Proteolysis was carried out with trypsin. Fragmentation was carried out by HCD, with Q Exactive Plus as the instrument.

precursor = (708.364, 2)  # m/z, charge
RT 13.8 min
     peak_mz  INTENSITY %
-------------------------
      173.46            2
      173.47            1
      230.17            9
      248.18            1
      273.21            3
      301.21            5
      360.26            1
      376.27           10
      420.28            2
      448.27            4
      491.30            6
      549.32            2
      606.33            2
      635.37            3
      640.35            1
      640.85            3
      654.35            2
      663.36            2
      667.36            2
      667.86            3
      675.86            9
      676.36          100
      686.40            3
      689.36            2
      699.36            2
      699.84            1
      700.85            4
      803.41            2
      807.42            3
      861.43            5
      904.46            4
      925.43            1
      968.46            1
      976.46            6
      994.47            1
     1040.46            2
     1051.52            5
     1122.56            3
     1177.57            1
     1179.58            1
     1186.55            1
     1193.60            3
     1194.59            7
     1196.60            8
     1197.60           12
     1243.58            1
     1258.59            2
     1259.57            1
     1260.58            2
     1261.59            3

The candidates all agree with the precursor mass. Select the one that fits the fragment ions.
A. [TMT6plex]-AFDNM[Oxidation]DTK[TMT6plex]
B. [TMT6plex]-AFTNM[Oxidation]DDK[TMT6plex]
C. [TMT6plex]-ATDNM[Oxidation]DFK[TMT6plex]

Option B, [TMT6plex]-AFTNM[Oxidation]DDK[TMT6plex]. The b and y ion matches total 5 for A, 10 for B and 3 for C.

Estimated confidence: 0.99
Ion assignments: prec-CH4SO²⁺ = 676.36, y1 = 376.27, whole tag = 230.17, y2 = 491.30, b7-CH4SO = 976.46, b6-CH4SO = 861.43, b1 = 301.21, y7-CH4SO = 1051.52, b2 = 448.27, y6-CH4SO = 904.46, a4 = 635.37, a1 = 273.21, b3 = 549.32, y5-CH4SO = 803.41, b7 = 1040.46, y3 = 606.33, b4 = 663.36, a2 = 420.28, prec-H2O²⁺ = 699.36, y4-CH4SO = 689.36, b6 = 925.43, prec-NH3²⁺ = 699.84, y6 = 968.46